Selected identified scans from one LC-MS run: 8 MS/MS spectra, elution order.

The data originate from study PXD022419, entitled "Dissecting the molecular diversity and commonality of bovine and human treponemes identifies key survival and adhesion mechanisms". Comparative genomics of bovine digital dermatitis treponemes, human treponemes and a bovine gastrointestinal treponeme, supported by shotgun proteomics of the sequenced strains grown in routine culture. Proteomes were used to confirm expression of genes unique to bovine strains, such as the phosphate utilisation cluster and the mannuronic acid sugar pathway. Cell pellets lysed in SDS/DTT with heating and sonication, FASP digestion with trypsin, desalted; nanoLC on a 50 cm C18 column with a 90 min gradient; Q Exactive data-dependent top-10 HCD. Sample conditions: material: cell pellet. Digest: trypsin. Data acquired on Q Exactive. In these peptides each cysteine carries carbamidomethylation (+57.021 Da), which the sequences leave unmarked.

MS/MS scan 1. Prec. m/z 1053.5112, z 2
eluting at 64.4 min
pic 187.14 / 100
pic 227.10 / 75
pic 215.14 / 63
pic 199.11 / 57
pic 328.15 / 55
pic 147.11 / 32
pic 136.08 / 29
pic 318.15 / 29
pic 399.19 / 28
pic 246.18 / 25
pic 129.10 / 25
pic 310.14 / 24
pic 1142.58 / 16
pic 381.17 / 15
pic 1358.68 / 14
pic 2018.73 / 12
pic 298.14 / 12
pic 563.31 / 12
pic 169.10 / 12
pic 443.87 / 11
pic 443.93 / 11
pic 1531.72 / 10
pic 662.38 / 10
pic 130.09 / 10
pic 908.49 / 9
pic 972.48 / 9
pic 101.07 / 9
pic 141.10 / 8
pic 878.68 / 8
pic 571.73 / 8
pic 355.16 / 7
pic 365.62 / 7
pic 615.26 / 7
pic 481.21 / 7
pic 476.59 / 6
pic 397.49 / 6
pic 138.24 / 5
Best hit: TLAPETASEYAYM(+15.99)VSMVVK (confidence 0.90)
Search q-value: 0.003 | Order not fixed by the main ion series: T1-L2, A3-A11, Y12-M13, S15-V17
Ions assigned:
pic 187.14 / 100 (a2)
pic 227.10 / 75 (unknown)
pic 215.14 / 63 (b2)
pic 199.11 / 57 (unknown)
pic 328.15 / 55 (int. PET)
pic 147.11 / 32 (y1)
pic 136.08 / 29 (imm(Y))
pic 318.15 / 29 (int. VSM)
pic 399.19 / 28 (int. APET)
pic 246.18 / 25 (y2)
pic 129.10 / 25 (y1-H2O)
pic 310.14 / 24 (int. PET-H2O)
pic 1142.58 / 16 (y10-CH4SO)
pic 381.17 / 15 (unknown)
pic 1358.68 / 14 (unknown)
pic 2018.73 / 12 (unknown)
pic 298.14 / 12 (int. APE)
pic 563.31 / 12 (y5)
pic 169.10 / 12 (unknown)
pic 443.87 / 11 (unknown)
pic 443.93 / 11 (unknown)
pic 1531.72 / 10 (unknown)
pic 662.38 / 10 (y6)
pic 130.09 / 10 (y1-NH3)
pic 908.49 / 9 (y8-CH4SO)
pic 972.48 / 9 (y8)
pic 101.07 / 9 (unknown)
pic 141.10 / 8 (unknown)
pic 878.68 / 8 (unknown)
pic 571.73 / 8 (unknown)
pic 355.16 / 7 (unknown)
pic 365.62 / 7 (unknown)
pic 615.26 / 7 (int. PETASE)
pic 481.21 / 7 (int. AYM(+15.99)V)
pic 476.59 / 6 (unknown)
pic 397.49 / 6 (unknown)
pic 138.24 / 5 (unknown)

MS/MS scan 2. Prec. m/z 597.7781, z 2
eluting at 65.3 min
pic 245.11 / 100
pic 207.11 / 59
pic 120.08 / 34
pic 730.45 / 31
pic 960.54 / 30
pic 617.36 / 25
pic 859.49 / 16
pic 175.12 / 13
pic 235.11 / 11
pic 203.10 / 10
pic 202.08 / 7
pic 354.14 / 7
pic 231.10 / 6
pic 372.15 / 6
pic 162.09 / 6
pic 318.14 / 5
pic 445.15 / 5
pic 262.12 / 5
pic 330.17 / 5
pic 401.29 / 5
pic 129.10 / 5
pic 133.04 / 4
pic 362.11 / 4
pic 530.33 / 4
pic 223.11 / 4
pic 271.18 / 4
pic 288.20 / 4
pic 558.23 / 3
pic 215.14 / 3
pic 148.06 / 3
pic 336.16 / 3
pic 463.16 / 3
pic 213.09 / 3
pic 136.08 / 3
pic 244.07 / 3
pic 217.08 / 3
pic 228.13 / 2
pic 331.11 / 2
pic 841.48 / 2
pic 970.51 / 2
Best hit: NSCTIFNIPE (confidence 0.99)
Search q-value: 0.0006 | Order not fixed by the main ion series: N1-S2, I5-I8
Ions assigned:
pic 245.11 / 100 (y2)
pic 207.11 / 59 (unknown)
pic 120.08 / 34 (imm(F))
pic 730.45 / 31 (unknown)
pic 960.54 / 30 (unknown)
pic 617.36 / 25 (unknown)
pic 859.49 / 16 (unknown)
pic 175.12 / 13 (unknown)
pic 235.11 / 11 (unknown)
pic 203.10 / 10 (unknown)
pic 202.08 / 7 (b2)
pic 354.14 / 7 (unknown)
pic 231.10 / 6 (unknown)
pic 372.15 / 6 (unknown)
pic 162.09 / 6 (unknown)
pic 318.14 / 5 (unknown)
pic 445.15 / 5 (b4-H2O)
pic 262.12 / 5 (unknown)
pic 330.17 / 5 (unknown)
pic 401.29 / 5 (unknown)
pic 129.10 / 5 (unknown)
pic 133.04 / 4 (imm(C(cam)))
pic 362.11 / 4 (b3)
pic 530.33 / 4 (unknown)
pic 223.11 / 4 (unknown)
pic 271.18 / 4 (unknown)
pic 288.20 / 4 (unknown)
pic 558.23 / 3 (b5-H2O)
pic 215.14 / 3 (unknown)
pic 148.06 / 3 (y1)
pic 336.16 / 3 (unknown)
pic 463.16 / 3 (b4)
pic 213.09 / 3 (unknown)
pic 136.08 / 3 (unknown)
pic 244.07 / 3 (unknown)
pic 217.08 / 3 (unknown)
pic 228.13 / 2 (unknown)
pic 331.11 / 2 (unknown)
pic 841.48 / 2 (unknown)
pic 970.51 / 2 (unknown)
Probable second peptide in the scan: SFTELSELLR, charge 2, m/z 597.82; its peaks: 175.12 y1, 235.11 b2, 288.20 y2, 336.16 b3, 401.29 y3, 530.33 y4, 617.36 y5, 730.45 y6, 859.49 y7, 960.54 y8

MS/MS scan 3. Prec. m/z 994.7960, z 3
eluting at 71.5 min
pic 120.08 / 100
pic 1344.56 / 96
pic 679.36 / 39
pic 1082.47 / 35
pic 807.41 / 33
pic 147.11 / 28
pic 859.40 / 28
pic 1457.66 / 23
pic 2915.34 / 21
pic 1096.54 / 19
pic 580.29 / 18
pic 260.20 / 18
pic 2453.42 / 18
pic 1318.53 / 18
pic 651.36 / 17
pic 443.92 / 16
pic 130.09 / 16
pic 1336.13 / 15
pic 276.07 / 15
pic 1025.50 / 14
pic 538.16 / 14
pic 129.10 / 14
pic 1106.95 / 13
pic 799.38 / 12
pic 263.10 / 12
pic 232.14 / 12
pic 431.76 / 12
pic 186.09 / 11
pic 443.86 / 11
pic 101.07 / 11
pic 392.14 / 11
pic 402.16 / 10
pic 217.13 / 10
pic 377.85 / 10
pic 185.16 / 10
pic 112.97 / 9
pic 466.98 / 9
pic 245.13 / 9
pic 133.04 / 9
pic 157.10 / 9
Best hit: FREFVQCDFDIVGSDAACTDFEILK (confidence 0.90)
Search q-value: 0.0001 | Order not fixed by the main ion series: F1-F4, C7-D8, F9-D10, V12-A16, C18-I23
Ions assigned:
pic 120.08 / 100 (imm(F))
pic 1344.56 / 96 (b10)
pic 679.36 / 39 (b5)
pic 1082.47 / 35 (b8)
pic 807.41 / 33 (b6)
pic 147.11 / 28 (y1)
pic 859.40 / 28 (unknown)
pic 1457.66 / 23 (b11)
pic 2915.34 / 21 (unknown)
pic 1096.54 / 19 (y9)
pic 580.29 / 18 (b4)
pic 260.20 / 18 (y2)
pic 2453.42 / 18 (unknown)
pic 1318.53 / 18 (unknown)
pic 651.36 / 17 (a5)
pic 443.92 / 16 (unknown)
pic 130.09 / 16 (y1-NH3)
pic 1336.13 / 15 (unknown)
pic 276.07 / 15 (int. CD)
pic 1025.50 / 14 (y8)
pic 538.16 / 14 (int. CDFD)
pic 129.10 / 14 (y1-H2O)
pic 1106.95 / 13 (unknown)
pic 799.38 / 12 (unknown)
pic 263.10 / 12 (int. DF)
pic 232.14 / 12 (unknown)
pic 431.76 / 12 (unknown)
pic 186.09 / 11 (unknown)
pic 443.86 / 11 (unknown)
pic 101.07 / 11 (imm(Q))
pic 392.14 / 11 (unknown)
pic 402.16 / 10 (unknown)
pic 217.13 / 10 (unknown)
pic 377.85 / 10 (unknown)
pic 185.16 / 10 (unknown)
pic 112.97 / 9 (unknown)
pic 466.98 / 9 (unknown)
pic 245.13 / 9 (unknown)
pic 133.04 / 9 (imm(C(cam)))
pic 157.10 / 9 (int. VG)

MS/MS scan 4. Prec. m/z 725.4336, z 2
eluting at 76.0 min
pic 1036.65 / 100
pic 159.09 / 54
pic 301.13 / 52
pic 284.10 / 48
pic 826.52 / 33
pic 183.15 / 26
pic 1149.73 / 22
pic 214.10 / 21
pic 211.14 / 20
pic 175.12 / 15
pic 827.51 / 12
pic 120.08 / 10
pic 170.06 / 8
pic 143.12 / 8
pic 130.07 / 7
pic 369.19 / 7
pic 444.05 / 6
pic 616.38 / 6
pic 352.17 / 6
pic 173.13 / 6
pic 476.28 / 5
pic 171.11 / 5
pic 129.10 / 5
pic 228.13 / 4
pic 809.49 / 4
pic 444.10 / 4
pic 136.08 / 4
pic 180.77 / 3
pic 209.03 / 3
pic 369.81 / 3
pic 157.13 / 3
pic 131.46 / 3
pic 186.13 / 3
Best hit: WNLPLPIINTIR (confidence 0.90)
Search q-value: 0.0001 | Order not fixed by the main ion series: W1-N2, P4-L5, P6-I7, I8-I11
Ions assigned:
pic 1036.65 / 100 (y9)
pic 159.09 / 54 (imm(W))
pic 301.13 / 52 (b2)
pic 284.10 / 48 (b2-NH3)
pic 826.52 / 33 (y7)
pic 183.15 / 26 (int. LP-CO)
pic 1149.73 / 22 (y10)
pic 214.10 / 21 (unknown)
pic 211.14 / 20 (int. LP)
pic 175.12 / 15 (y1)
pic 827.51 / 12 (unknown)
pic 120.08 / 10 (unknown)
pic 170.06 / 8 (unknown)
pic 143.12 / 8 (unknown)
pic 130.07 / 7 (unknown)
pic 369.19 / 7 (unknown)
pic 444.05 / 6 (unknown)
pic 616.38 / 6 (y5)
pic 352.17 / 6 (unknown)
pic 173.13 / 6 (unknown)
pic 476.28 / 5 (unknown)
pic 171.11 / 5 (unknown)
pic 129.10 / 5 (unknown)
pic 228.13 / 4 (int. NL)
pic 809.49 / 4 (y7-NH3)
pic 444.10 / 4 (unknown)
pic 136.08 / 4 (unknown)
pic 180.77 / 3 (unknown)
pic 209.03 / 3 (unknown)
pic 369.81 / 3 (unknown)
pic 157.13 / 3 (unknown)
pic 131.46 / 3 (unknown)
pic 186.13 / 3 (unknown)

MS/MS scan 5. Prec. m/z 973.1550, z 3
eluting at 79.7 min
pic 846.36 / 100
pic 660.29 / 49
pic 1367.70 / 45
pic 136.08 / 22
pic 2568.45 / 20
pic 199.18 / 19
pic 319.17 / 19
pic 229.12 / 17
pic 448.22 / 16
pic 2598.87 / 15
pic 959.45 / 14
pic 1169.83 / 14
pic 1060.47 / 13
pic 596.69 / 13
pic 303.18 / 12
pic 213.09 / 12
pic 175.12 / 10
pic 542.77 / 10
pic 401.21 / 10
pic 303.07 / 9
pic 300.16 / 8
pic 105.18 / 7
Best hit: IIGDEDGRVIAVEVLDYTLGEPDESGR (confidence 0.90)
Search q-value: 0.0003 | Order not fixed by the main ion series: I1-E13, V14-T18, G20-E21, P22-D23, S25-G26
Ions assigned:
pic 846.36 / 100 (y8)
pic 660.29 / 49 (y6)
pic 1367.70 / 45 (b13)
pic 136.08 / 22 (imm(Y))
pic 2568.45 / 20 (unknown)
pic 199.18 / 19 (a2)
pic 319.17 / 19 (y3)
pic 229.12 / 17 (int. VE)
pic 448.22 / 16 (y4)
pic 2598.87 / 15 (unknown)
pic 959.45 / 14 (y9)
pic 1169.83 / 14 (unknown)
pic 1060.47 / 13 (unknown)
pic 596.69 / 13 (unknown)
pic 303.18 / 12 (unknown)
pic 213.09 / 12 (int. PD)
pic 175.12 / 10 (y1)
pic 542.77 / 10 (unknown)
pic 401.21 / 10 (unknown)
pic 303.07 / 9 (unknown)
pic 300.16 / 8 (int. AVE)
pic 105.18 / 7 (unknown)

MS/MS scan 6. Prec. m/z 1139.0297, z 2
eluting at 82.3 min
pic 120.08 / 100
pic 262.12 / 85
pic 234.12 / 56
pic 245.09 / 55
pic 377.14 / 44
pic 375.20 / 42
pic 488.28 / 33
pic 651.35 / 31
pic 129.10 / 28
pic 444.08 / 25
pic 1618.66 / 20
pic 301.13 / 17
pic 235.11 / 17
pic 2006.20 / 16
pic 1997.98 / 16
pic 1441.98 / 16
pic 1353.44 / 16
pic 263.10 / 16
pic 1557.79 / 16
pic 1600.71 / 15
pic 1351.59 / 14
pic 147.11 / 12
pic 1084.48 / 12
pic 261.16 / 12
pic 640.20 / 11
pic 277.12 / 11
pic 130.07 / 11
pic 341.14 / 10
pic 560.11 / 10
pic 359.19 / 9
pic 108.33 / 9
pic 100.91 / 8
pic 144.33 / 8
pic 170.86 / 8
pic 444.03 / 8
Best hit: NFDFESGLTDTVNWYLNNK (confidence 0.90)
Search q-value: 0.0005 | Order not fixed by the main ion series: N1-F2, F4-W14
Ions assigned:
pic 120.08 / 100 (imm(F))
pic 262.12 / 85 (b2)
pic 234.12 / 56 (a2)
pic 245.09 / 55 (b2-NH3)
pic 377.14 / 44 (b3)
pic 375.20 / 42 (y3)
pic 488.28 / 33 (y4)
pic 651.35 / 31 (y5)
pic 129.10 / 28 (y1-H2O)
pic 444.08 / 25 (unknown)
pic 1618.66 / 20 (unknown)
pic 301.13 / 17 (unknown)
pic 235.11 / 17 (int. FD-CO)
pic 2006.20 / 16 (unknown)
pic 1997.98 / 16 (unknown)
pic 1441.98 / 16 (unknown)
pic 1353.44 / 16 (unknown)
pic 263.10 / 16 (int. FD)
pic 1557.79 / 16 (unknown)
pic 1600.71 / 15 (unknown)
pic 1351.59 / 14 (unknown)
pic 147.11 / 12 (y1)
pic 1084.48 / 12 (unknown)
pic 261.16 / 12 (y2)
pic 640.20 / 11 (unknown)
pic 277.12 / 11 (int. FE)
pic 130.07 / 11 (unknown)
pic 341.14 / 10 (unknown)
pic 560.11 / 10 (unknown)
pic 359.19 / 9 (int. SGLT)
pic 108.33 / 9 (unknown)
pic 100.91 / 8 (unknown)
pic 144.33 / 8 (unknown)
pic 170.86 / 8 (unknown)
pic 444.03 / 8 (unknown)

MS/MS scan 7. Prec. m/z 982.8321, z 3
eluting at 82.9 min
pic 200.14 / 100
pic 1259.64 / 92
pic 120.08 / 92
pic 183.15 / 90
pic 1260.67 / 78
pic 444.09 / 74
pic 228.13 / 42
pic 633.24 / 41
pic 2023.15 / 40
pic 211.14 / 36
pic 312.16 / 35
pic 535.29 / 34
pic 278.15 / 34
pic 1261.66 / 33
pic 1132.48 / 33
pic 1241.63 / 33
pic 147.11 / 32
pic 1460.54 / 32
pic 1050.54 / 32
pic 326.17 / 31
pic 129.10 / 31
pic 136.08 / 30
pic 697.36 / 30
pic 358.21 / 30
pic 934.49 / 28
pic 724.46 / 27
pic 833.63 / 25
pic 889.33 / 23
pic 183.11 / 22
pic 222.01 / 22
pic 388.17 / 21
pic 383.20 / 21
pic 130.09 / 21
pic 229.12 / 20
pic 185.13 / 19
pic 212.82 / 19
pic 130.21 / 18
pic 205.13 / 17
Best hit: NICNMNLSNALLDTLPLDGTAGISAVMK (confidence 0.90)
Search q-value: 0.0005 | Order not fixed by the main ion series: N1-I2, N4-M5, N6-A10, L11-L15, P16-D18, G19-I23, S24-V26
Ions assigned:
pic 200.14 / 100 (a2)
pic 1259.64 / 92 (y13)
pic 120.08 / 92 (unknown)
pic 183.15 / 90 (unknown)
pic 1260.67 / 78 (unknown)
pic 444.09 / 74 (unknown)
pic 228.13 / 42 (b2)
pic 633.24 / 41 (b5)
pic 2023.15 / 40 (unknown)
pic 211.14 / 36 (unknown)
pic 312.16 / 35 (unknown)
pic 535.29 / 34 (y5)
pic 278.15 / 34 (y2)
pic 1261.66 / 33 (unknown)
pic 1132.48 / 33 (b10)
pic 1241.63 / 33 (y13-H2O)
pic 147.11 / 32 (y1)
pic 1460.54 / 32 (unknown)
pic 1050.54 / 32 (unknown)
pic 326.17 / 31 (int. PLD)
pic 129.10 / 31 (y1-H2O)
pic 136.08 / 30 (unknown)
pic 697.36 / 30 (unknown)
pic 358.21 / 30 (unknown)
pic 934.49 / 28 (y10)
pic 724.46 / 27 (unknown)
pic 833.63 / 25 (unknown)
pic 889.33 / 23 (unknown)
pic 183.11 / 22 (unknown)
pic 222.01 / 22 (unknown)
pic 388.17 / 21 (b3)
pic 383.20 / 21 (unknown)
pic 130.09 / 21 (y1-NH3)
pic 229.12 / 20 (unknown)
pic 185.13 / 19 (unknown)
pic 212.82 / 19 (unknown)
pic 130.21 / 18 (unknown)
pic 205.13 / 17 (unknown)

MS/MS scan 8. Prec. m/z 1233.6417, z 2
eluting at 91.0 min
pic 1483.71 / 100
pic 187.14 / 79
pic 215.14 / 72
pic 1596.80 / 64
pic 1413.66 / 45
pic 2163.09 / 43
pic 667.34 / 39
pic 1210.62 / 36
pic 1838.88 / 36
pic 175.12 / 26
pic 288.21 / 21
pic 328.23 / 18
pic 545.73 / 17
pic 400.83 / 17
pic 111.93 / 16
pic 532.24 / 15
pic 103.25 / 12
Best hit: TILSNVNQLASDTESLIYSELR (confidence 0.90)
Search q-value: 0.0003 | Order not fixed by the main ion series: T1-I2, S4-V6, N7-Q8, A10-D12, T13-I17, Y18-E20
Ions assigned:
pic 1483.71 / 100 (y13)
pic 187.14 / 79 (a2)
pic 215.14 / 72 (b2)
pic 1596.80 / 64 (y14)
pic 1413.66 / 45 (unknown)
pic 2163.09 / 43 (unknown)
pic 667.34 / 39 (y5)
pic 1210.62 / 36 (y10)
pic 1838.88 / 36 (y16)
pic 175.12 / 26 (y1)
pic 288.21 / 21 (y2)
pic 328.23 / 18 (b3)
pic 545.73 / 17 (unknown)
pic 400.83 / 17 (unknown)
pic 111.93 / 16 (unknown)
pic 532.24 / 15 (unknown)
pic 103.25 / 12 (unknown)